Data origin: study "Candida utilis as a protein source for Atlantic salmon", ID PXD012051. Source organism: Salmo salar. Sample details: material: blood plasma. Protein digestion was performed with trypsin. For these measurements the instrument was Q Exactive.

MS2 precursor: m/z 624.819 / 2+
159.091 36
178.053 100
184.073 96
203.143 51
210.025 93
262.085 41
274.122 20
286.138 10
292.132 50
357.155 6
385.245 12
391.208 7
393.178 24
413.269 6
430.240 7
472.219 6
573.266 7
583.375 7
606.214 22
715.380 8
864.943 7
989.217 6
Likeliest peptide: DGIWTGLITC(+57.02)L, 99%
Mods: carbamidomethylation on C10
Formula: C56H89N13O17S
Monoisotopic mass: 1247.6220 Da
Neutral mass: 1247.623 Da
Specificity: one end was not made by the enzyme
Order not fixed by the main ion series: D1-I3, G6-I8, C10-L11
Peaks accounted for: 292.132: y2 +C(+57.02)L; 393.178: y3 +T; 286.138: b3 +DGI; 472.219: b4 +W; 573.266: b5 +T; 274.122: y2-H2O; 385.245: int. TGLI; 159.091: W immonium